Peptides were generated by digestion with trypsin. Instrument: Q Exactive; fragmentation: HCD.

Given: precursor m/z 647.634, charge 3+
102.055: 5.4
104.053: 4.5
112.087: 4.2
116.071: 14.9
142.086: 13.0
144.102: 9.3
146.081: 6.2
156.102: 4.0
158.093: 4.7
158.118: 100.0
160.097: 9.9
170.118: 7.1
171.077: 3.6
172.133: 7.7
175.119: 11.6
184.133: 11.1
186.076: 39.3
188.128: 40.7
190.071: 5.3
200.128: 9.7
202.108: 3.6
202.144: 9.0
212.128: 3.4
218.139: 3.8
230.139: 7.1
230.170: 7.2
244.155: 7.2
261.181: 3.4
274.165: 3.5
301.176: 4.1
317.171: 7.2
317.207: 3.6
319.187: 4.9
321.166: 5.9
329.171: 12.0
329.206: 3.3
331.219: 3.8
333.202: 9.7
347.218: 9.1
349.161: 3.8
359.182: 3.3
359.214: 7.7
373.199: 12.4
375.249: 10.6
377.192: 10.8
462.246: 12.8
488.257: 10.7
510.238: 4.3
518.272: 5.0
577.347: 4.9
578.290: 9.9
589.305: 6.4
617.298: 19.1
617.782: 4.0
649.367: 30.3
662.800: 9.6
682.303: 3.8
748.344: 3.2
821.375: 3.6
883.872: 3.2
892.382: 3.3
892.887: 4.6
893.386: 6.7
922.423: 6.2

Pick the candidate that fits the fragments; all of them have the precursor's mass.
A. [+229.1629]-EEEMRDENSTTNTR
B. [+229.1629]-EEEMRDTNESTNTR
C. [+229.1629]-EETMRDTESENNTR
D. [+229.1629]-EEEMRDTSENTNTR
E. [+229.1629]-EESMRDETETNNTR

Option: B; peptide: [+229.1629]-EEEMRDTNESTNTR. Number of matched b and y ions: 9 for A, 12 for B, 5 for C, 10 for D and 4 for E.

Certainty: 99%
Marked peaks:
immonium E	102.055
immonium M	104.053
immonium R-NH3	112.087
y1-NH3	158.093
y1	175.119
cleaved tag	230.170
a1	331.219
b1	359.214
b2	488.257
b6^2	510.238
y5	578.290
a3	589.305
b3	617.298
b8^2	617.782
y11^2	662.800
b9^2	682.303
b4	748.344
y7	821.375
y8	922.423